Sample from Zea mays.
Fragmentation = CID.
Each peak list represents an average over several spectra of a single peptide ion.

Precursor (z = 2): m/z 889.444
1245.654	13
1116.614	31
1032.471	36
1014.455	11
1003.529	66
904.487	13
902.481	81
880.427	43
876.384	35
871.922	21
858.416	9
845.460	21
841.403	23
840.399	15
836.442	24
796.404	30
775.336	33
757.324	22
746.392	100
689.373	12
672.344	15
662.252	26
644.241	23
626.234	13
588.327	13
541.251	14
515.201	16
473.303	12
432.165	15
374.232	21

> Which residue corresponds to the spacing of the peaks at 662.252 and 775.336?
Difference 113.084, in line with leucine or isoleucine (L/I) (residue mass 113.084).

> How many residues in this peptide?
Number of residues: 18.

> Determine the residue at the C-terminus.
Lysine [K].

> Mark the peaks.
  374.232 y3
  432.165 b5
  473.303 y4
  515.201 b6-H2O
  588.327 y5
  644.241 b7-H2O
  662.252 b7
  672.344 y6-NH3
  689.373 y6
  746.392 y7
  757.324 b8-H2O
  775.336 b8
  796.404 y16++
  845.460 y8
  876.384 b9
  880.427 parent-H2O++
  902.481 y9
  1003.529 y10
  1014.455 b11-H2O
  1032.471 b11
  1116.614 y11
  1245.654 y12

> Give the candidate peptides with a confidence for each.
  GETGSTELTGVGTDVLNK - 99%

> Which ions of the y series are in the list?
y3, y4, y5, y6, y7, y8, y9, y10, y11, y12 and y16.

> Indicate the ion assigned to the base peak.
mz=746.392; ion=y7; description=the last 7 residues (GTDVLNK), charge 1+

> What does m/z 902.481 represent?
m/z 902.481 corresponds to y9, i.e. the last 9 residues (GVGTDVLNK), charge 1+.